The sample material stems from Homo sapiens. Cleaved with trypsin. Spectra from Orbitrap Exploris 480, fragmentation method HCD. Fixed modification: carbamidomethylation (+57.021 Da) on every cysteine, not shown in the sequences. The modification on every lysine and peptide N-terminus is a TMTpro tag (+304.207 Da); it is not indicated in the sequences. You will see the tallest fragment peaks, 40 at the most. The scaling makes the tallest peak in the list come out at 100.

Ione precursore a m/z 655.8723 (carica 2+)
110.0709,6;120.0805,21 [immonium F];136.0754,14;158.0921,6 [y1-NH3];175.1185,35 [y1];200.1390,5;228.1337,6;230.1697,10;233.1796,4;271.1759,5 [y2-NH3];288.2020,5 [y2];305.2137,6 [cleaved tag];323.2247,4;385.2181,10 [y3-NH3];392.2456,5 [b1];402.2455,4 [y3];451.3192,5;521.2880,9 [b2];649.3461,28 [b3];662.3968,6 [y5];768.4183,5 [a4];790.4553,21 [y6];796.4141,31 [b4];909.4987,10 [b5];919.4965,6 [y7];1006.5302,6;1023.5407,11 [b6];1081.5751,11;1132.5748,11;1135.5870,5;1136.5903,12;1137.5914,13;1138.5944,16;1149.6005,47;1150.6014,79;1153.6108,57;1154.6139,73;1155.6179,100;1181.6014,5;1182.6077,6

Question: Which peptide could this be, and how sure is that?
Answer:
#1 SEQFINLR [confident]

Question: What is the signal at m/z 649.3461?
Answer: m/z 649.3461 is due to b3, that is, the first 3 residues (SEQ), charge 1+.